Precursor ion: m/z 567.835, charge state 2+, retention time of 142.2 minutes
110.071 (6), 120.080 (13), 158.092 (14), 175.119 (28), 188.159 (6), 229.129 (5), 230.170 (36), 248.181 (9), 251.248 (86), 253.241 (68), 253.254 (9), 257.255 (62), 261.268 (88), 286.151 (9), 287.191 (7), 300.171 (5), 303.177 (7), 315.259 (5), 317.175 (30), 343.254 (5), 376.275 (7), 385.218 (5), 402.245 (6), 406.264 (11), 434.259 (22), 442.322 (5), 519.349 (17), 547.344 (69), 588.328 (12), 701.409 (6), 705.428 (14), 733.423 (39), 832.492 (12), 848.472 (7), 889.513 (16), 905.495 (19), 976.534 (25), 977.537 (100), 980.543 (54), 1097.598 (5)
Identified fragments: 175.119 y(1)+; 303.177 y(3)+; 402.245 y(4)+; 588.328 y(5)+; 701.409 y(6)+; 848.472 y(7)+; 287.191 b(1)+; 434.259 b(2)+; 547.344 b(3)+; 733.423 b(4)+; 832.492 b(5)+; 889.513 b(6)+; 158.092 y(1)-NH3+; 229.129 y(2)-NH3+; 286.151 y(3)-NH3+; 385.218 y(4)-NH3+; 406.264 a(2)+; 519.349 a(3)+; 705.428 a(4)+; 120.080 Imm-F; 230.170 tag ion
Assignment: (+229.16)-GFLWVGAR
Reliability: 0.99
Alternatives: -
Modified residues: a TMT 6/10/11-plex tag on the N-terminus
Chemical formula: C52[13C]4H84N13[15N]O11
Monoisotopic mass: 1133.6549 Da
Bond coverage: 7 of 7
Protein match: Tripartite motif-containing protein 2/3 (MGAL_10B088142, A0A8B6EQ81)
Residues whose order the peaks leave open: none

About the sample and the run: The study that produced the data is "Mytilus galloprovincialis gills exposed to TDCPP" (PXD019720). The specimen is from Mytilus galloprovincialis. Experimental condition: run type: fraction series; material: gills; mixed conditions: control, solvent control (acetone) and TDCPP 10 µg/L at 7 and 28 days; extract: high pH reversed-phase peptide fraction; fraction: fraction 8. Proteins were subjected to digestion with trypsin. Recorded on LTQ Orbitrap Elite.